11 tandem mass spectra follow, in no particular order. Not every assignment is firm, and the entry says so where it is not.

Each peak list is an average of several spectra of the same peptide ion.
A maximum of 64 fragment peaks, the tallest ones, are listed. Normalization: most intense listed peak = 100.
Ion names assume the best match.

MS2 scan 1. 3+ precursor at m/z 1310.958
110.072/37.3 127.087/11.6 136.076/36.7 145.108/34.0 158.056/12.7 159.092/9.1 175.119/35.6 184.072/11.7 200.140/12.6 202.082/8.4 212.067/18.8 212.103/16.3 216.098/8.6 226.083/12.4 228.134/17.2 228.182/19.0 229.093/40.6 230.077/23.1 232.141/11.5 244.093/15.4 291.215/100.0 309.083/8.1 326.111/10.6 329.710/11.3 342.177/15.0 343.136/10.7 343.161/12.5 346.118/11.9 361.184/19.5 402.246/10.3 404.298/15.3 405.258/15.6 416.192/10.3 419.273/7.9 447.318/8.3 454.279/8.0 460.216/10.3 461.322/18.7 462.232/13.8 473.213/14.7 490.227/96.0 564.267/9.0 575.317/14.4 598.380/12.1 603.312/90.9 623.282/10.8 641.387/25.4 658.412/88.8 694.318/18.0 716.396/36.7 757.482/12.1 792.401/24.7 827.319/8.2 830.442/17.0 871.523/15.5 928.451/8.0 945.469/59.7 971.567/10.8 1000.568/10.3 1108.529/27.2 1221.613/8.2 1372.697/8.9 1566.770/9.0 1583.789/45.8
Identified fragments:
* 136.076 = imm. Y
* 145.108 = tag ion
* 175.119 = y1
* 200.140 = internal LN-CO
* 202.082 = internal ND-CO
* 212.103 = internal PN
* 216.098 = internal EN-CO
* 226.083 = internal EN-H2O
* 228.134 = internal LN
* 229.093 = internal NN
* 230.077 = internal ND
* 232.141 = b1
* 244.093 = internal EN
* 329.710 = y4^2+
* 342.177 = internal INN
* 343.136 = internal NNN
* 343.161 = internal LND
* 361.184 = b2
* 447.318 = y2
* 462.232 = a3
* 490.227 = b3
* 575.317 = a4
* 603.312 = b4
* 641.387 = y4-NH3
* 658.412 = y4
* 716.396 = b5
* 757.482 = y5
* 792.401 = y13^2+
* 830.442 = b6
* 871.523 = y6
* 945.469 = b7
* 1000.568 = y7
* 1108.529 = b8
* 1221.613 = b9
* 1372.697 = y11
* 1566.770 = y13-NH3
* 1583.789 = y13
Likeliest peptide: (+144.10)-SEELLNDYINNIDDNNNNVPNGGEEENVPNK(+144.10)R
Match probability: 0.99
Matched intensity: 69%

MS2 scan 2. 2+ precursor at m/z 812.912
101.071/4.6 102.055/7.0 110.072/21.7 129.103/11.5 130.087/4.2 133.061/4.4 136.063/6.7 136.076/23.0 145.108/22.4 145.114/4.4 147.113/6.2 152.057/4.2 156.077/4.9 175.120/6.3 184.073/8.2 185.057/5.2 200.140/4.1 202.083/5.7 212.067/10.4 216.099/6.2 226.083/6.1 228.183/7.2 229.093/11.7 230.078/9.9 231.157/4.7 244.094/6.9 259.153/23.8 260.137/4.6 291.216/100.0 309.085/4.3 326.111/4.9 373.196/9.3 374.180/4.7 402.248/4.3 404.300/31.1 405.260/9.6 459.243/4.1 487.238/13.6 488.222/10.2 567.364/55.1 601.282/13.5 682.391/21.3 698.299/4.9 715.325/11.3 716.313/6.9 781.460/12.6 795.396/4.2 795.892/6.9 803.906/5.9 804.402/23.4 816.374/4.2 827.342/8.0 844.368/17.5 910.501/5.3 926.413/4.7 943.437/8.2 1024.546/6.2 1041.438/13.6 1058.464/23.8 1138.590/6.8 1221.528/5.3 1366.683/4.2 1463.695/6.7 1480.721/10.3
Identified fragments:
* 102.055 = imm. E
* 136.076 = imm. Y
* 145.108 = tag ion
* 216.099 = internal NE-CO
* 226.083 = internal NE-H2O
* 229.093 = internal NN
* 231.157 = a1
* 244.094 = internal NE
* 259.153 = b1
* 291.216 = y1
* 373.196 = b2
* 404.300 = y2
* 459.243 = a3
* 487.238 = b3
* 567.364 = y3
* 601.282 = b4
* 682.391 = y4
* 698.299 = b5-NH3
* 715.325 = b5
* 781.460 = y5
* 803.906 = precursor-H2O^2+
* 804.402 = precursor-NH3^2+
* 816.374 = a6
* 827.342 = b6-NH3
* 844.368 = b6
* 910.501 = y6
* 926.413 = b7-NH3
* 943.437 = b7
* 1024.546 = y7
* 1041.438 = b8-NH3
* 1058.464 = b8
* 1138.590 = y8
* 1221.528 = b9
* 1366.683 = y10
Likeliest peptide: (+144.10)-NNNNNEVDYIK(+144.10)
Match probability: 0.99
Matched intensity: 72%

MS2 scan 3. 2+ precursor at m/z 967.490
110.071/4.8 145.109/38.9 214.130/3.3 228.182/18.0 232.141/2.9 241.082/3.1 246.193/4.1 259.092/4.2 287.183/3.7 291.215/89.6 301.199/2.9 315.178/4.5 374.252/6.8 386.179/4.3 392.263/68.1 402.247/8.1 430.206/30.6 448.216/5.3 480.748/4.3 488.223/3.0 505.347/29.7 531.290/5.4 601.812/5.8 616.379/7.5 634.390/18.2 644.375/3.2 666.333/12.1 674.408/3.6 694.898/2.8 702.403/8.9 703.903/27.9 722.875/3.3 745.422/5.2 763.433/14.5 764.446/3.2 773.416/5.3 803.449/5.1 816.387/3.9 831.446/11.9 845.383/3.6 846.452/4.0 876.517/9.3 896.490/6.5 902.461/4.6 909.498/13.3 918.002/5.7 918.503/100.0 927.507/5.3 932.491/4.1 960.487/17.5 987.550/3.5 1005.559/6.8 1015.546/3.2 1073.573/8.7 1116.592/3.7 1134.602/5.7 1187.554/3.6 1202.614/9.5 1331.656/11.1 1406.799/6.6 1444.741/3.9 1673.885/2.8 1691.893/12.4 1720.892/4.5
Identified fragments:
* 145.109 = tag ion
* 232.141 = b1
* 241.082 = internal EE-H2O
* 259.092 = internal EE
* 291.215 = y1
* 315.178 = b2-H3PO4
* 374.252 = y2-H2O
* 392.263 = y2
* 402.247 = internal K(+144.10)E
* 430.206 = b3-H3PO4
* 480.748 = b6-H3PO4^2+
* 505.347 = y3
* 531.290 = internal K(+144.10)EE
* 601.812 = b8-H3PO4^2+
* 616.379 = y4-H2O
* 634.390 = y4
* 644.375 = internal K(+144.10)EEI
* 666.333 = b9-H3PO4^2+
* 694.898 = y9-H2O^2+
* 702.403 = b4-H3PO4
* 703.903 = y9^2+
* 722.875 = b10-H3PO4^2+
* 745.422 = y5-H2O
* 763.433 = y5
* 764.446 = y5 isotope
* 831.446 = b5-H3PO4
* 876.517 = y6
* 918.503 = precursor-H3PO4^2+
* 960.487 = b6-H3PO4
* 987.550 = y7-H2O
* 1005.559 = y7
* 1073.573 = b7-H3PO4
* 1116.592 = y8-H2O
* 1134.602 = y8
* 1202.614 = b8-H3PO4
* 1331.656 = b9-H3PO4
* 1406.799 = y9
* 1444.741 = b10-H3PO4
Likeliest peptide: (+144.10)-ST(+79.97)DK(+144.10)EEIEELTK(+144.10)
Match probability: 0.65
Competing matches: (+144.10)-S(+79.97)TDK(+144.10)EEIEELTK(+144.10), probability 0.30
The peaks do not settle the modification site.

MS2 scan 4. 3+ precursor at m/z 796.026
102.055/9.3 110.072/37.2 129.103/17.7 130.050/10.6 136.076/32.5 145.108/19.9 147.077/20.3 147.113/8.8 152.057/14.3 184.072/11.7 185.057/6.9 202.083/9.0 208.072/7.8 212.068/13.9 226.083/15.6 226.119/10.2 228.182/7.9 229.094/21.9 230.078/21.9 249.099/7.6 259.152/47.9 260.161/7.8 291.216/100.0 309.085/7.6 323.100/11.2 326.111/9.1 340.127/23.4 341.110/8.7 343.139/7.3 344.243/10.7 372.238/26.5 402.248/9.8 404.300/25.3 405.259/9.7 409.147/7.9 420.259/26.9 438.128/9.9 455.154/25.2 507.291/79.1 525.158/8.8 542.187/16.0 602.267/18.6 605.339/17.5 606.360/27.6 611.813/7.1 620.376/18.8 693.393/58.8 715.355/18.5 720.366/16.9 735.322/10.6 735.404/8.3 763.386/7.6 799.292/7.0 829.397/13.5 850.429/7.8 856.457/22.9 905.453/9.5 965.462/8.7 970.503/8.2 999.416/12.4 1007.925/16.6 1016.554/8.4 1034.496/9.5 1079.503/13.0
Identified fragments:
* 102.055 = imm. E
* 110.072 = imm. H
* 145.108 = tag ion
* 259.152 = b1
* 291.216 = y1
* 344.243 = a2
* 372.238 = b2
* 404.300 = y2
* 620.376 = y4
* 735.404 = y5
* 850.429 = y6
* 965.462 = y7
* 999.416 = y16-NH3^2+
* 1007.925 = y16^2+
* 1079.503 = y8
Likeliest peptide: (+144.10)-NIPQNDDNDHNDDDSEIK(+144.10)
Match probability: 0.99
Matched intensity: 32%

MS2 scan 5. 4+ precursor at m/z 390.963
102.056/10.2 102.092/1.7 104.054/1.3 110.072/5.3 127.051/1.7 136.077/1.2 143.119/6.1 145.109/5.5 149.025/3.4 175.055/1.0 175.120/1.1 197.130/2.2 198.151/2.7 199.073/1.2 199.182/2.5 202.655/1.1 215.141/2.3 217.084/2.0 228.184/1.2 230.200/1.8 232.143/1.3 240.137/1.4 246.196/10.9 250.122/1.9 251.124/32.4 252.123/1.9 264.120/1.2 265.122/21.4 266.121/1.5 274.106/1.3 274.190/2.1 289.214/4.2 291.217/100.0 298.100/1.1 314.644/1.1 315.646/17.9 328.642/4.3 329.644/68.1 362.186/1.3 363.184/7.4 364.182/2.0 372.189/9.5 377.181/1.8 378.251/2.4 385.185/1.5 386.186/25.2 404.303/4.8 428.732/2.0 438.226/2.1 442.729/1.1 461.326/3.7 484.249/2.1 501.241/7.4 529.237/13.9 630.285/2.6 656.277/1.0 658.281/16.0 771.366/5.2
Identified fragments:
* 102.056 = imm. E
* 110.072 = imm. H
* 145.109 = tag ion
* 197.130 = internal IT-H2O
* 199.073 = internal TD-H2O
* 202.655 = y2^2+
* 215.141 = internal IT
* 217.084 = internal TD
* 232.143 = b1
* 265.122 = b3^2+
* 274.106 = internal TDG
* 274.190 = y1-NH3
* 291.217 = y1
* 298.100 = internal C(+57.02)H
* 329.644 = b4^2+
* 364.182 = a2
* 377.181 = b5-H2O^2+
* 386.186 = b5^2+
* 404.303 = y2
* 442.729 = b6^2+
* 461.326 = y3
* 484.249 = b7-H2O^2+
* 501.241 = a3
* 529.237 = b3
* 630.285 = a4
* 658.281 = b4
* 771.366 = b5
Likeliest peptide: (+144.10)-SC(+57.02)HELITDGLK(+144.10)
Match probability: 0.99
Matched intensity: 70%

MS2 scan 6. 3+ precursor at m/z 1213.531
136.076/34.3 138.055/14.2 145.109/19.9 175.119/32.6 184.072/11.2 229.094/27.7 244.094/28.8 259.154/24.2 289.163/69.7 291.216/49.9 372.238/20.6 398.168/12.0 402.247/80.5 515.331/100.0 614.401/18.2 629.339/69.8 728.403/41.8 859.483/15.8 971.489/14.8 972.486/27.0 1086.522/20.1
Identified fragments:
* 145.109 = tag ion
* 175.119 = y1
* 229.094 = internal NN
* 244.094 = internal NE
* 259.154 = b1
* 289.163 = y2
* 372.238 = b2
* 402.247 = y3
* 515.331 = y4
* 614.401 = y5
* 629.339 = b4
* 728.403 = b5
* 859.483 = y7
* 971.489 = b7
* 1086.522 = b8
Likeliest peptide: (+144.10)-NIQEVNEDTGPVNEQS(+79.97)DDDNNNNMNVIINR
Match probability: 0.45
Competing matches: (+144.10)-NIQEVNEDT(+79.97)GPVNEQSDDDNNNNMNVIINR, probability 0.40
The peaks do not settle the modification site.

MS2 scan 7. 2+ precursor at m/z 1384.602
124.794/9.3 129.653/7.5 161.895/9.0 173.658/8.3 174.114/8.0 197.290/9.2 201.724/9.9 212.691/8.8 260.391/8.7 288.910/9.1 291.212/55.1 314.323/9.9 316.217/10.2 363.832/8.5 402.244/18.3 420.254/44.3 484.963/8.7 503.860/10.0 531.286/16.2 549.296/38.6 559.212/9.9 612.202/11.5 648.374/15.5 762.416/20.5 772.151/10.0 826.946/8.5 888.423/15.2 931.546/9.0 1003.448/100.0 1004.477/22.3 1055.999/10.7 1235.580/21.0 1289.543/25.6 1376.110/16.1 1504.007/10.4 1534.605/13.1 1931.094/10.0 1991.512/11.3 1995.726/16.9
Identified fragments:
* 291.212 = y1
* 402.244 = y2-H2O
* 420.254 = y2
* 531.286 = y3-H2O
* 549.296 = y3
* 888.423 = b6
* 1003.448 = b7
* 1235.580 = y9
* 1289.543 = b10
Likeliest peptide: (+144.10)-NTERNEDGNDEDNTEENVEEK(+144.10)
Match probability: 0.90
Matched intensity: 50%

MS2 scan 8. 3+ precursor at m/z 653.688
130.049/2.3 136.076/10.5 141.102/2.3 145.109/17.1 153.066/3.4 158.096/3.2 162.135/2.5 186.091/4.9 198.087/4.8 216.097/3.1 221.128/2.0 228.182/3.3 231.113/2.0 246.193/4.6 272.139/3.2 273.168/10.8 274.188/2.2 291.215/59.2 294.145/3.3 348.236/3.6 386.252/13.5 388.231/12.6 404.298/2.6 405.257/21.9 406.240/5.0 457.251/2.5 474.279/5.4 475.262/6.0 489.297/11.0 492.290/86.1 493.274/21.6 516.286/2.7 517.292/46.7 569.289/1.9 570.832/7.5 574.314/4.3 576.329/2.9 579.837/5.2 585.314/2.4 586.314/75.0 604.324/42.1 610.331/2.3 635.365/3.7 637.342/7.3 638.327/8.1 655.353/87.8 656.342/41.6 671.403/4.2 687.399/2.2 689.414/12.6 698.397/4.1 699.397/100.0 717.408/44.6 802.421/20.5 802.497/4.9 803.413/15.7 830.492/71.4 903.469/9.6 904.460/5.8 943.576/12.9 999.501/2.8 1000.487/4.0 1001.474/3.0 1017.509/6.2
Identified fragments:
* 136.076 = imm. Y
* 145.109 = tag ion
* 274.188 = y1-NH3
* 291.215 = y1
* 388.231 = y2-NH3
* 405.257 = y2
* 474.279 = y3-H2O
* 475.262 = y3-NH3
* 492.290 = y3
* 637.342 = y4-H2O
* 638.327 = y4-NH3
* 655.353 = y4
* 802.421 = y5
* 803.413 = y5 isotope
* 903.469 = y6
* 904.460 = y6 isotope
* 999.501 = y7-H2O
* 1000.487 = y7-NH3
* 1001.474 = y7-NH3 isotope
* 1017.509 = y7
Likeliest peptide: (+144.10)-Q(-17.03)LM(+15.99)SLIINTFYSNK(+144.10)
Match probability: 0.99
Matched intensity: 39%

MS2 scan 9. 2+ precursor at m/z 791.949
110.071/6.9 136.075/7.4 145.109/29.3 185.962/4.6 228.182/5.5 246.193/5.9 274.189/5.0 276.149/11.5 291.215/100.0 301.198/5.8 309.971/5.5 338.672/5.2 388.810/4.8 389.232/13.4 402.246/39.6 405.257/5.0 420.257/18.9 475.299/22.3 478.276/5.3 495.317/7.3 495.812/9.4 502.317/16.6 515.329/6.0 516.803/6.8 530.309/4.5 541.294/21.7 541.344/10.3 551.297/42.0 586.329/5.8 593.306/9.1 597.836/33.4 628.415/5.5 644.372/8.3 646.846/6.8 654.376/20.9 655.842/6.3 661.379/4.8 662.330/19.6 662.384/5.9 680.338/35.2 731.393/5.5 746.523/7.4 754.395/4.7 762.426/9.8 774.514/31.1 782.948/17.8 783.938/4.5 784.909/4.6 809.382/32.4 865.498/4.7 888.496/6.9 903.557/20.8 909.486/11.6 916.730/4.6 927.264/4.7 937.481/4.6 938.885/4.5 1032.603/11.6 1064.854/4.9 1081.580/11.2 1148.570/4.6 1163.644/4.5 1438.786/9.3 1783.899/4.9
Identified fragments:
* 145.109 = tag ion
* 274.189 = y1-NH3
* 276.149 = b1
* 291.215 = y1
* 389.232 = b2
* 402.246 = y2-H2O
* 420.257 = y2
* 502.317 = b3
* 515.329 = internal LK(+144.10)E
* 516.803 = b6^2+
* 541.294 = y6^2+
* 551.297 = y3
* 597.836 = y7^2+
* 628.415 = internal ILK(+144.10)E
* 644.372 = internal LK(+144.10)EE
* 646.846 = b8^2+
* 654.376 = y8^2+
* 662.330 = y4-H2O
* 680.338 = y4
* 746.523 = a4
* 774.514 = b4
* 782.948 = precursor-H2O^2+
* 809.382 = y5
* 903.557 = b5
* 1032.603 = b6
* 1081.580 = y6
* 1163.644 = b7
Likeliest peptide: (+144.10)-MILK(+144.10)EEMEK(+144.10)
Match probability: 0.99
Matched intensity: 70%

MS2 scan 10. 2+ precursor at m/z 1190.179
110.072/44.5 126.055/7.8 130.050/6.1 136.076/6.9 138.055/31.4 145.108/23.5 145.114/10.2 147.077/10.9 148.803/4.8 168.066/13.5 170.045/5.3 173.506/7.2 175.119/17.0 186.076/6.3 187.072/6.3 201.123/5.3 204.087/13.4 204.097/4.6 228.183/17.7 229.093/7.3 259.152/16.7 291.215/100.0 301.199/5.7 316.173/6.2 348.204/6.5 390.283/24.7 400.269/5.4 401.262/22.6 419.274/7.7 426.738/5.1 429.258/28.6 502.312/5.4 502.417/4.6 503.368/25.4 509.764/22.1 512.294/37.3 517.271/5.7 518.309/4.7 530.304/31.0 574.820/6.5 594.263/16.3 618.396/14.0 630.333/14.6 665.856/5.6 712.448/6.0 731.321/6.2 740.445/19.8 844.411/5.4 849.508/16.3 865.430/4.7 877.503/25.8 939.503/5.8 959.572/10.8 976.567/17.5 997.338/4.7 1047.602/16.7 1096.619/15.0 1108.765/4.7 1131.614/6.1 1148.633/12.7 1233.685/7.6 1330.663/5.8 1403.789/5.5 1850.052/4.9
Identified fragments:
* 110.072 = imm. H
* 145.108 = tag ion
* 229.093 = internal NN
* 259.152 = b1
* 291.215 = y1
* 316.173 = b2
* 348.204 = internal PLH
* 390.283 = y2
* 401.262 = a3
* 429.258 = b3
* 502.312 = a4
* 503.368 = y3
* 512.294 = b4-H2O
* 518.309 = internal PLHVA
* 530.304 = b4
* 618.396 = y4
* 712.448 = a6
* 740.445 = b6
* 849.508 = a7
* 877.503 = b7
* 959.572 = y7
* 976.567 = b8
* 1047.602 = b9
* 1096.619 = y8
* 1233.685 = y9
* 1403.789 = y11
* 1850.052 = y15
Likeliest peptide: (+144.10)-NGLTPLHVAVHHNNLDIVK(+144.10)
Match probability: 0.99
Matched intensity: 62%

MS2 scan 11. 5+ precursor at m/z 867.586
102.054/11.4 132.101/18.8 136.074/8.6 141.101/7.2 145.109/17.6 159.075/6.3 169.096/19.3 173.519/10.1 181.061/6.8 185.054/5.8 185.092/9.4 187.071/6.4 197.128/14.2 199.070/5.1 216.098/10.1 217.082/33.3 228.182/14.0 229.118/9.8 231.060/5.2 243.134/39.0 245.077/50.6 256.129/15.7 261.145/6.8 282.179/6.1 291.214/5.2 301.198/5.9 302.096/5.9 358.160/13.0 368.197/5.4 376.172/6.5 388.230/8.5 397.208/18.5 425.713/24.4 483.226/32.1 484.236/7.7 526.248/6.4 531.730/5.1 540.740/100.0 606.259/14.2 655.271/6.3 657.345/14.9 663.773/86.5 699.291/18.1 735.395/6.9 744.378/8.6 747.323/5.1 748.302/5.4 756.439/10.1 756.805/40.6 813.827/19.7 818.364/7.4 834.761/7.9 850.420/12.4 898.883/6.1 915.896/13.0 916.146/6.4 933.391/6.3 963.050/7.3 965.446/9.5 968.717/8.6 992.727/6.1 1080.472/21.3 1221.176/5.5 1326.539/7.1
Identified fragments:
* 102.054 = imm. E
* 132.101 = y1
* 141.101 = internal PA-CO
* 145.109 = tag ion
* 159.075 = internal AS
* 169.096 = internal PA
* 185.092 = internal SP
* 187.071 = internal DA
* 216.098 = internal NT
* 217.082 = internal ED-CO
* 229.118 = internal ID
* 231.060 = internal DD
* 243.134 = y2-H2O
* 245.077 = internal ED
* 256.129 = internal SPA
* 261.145 = y2
* 282.179 = internal PAI
* 302.096 = internal DAD
* 358.160 = y3-H2O
* 368.197 = b5^2+
* 376.172 = y3
* 388.230 = internal DK(+144.10)
* 397.208 = internal PAID
* 425.713 = b6^2+
* 483.226 = b7^2+
* 526.248 = internal PAIDE
* 531.730 = b8-H2O^2+
* 540.740 = b8^2+
* 606.259 = b9^2+
* 657.345 = y6
* 663.773 = b10^2+
* 699.291 = b11^2+
* 735.395 = b5
* 744.378 = y7
* 756.805 = b12^2+
* 813.827 = b13^2+
* 850.420 = b6
* 965.446 = b7
* 968.717 = b23^3+
* 1080.472 = b8
* 1326.539 = b10
Likeliest peptide: (+144.10)-SRAFEDDDMDADNTEDDK(+144.10)DEADDASQQK(+144.10)SPAIDEL
Match probability: 0.90
Matched intensity: 81%

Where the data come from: The sample derives from Plasmodium falciparum. Fragmentation used: HCD.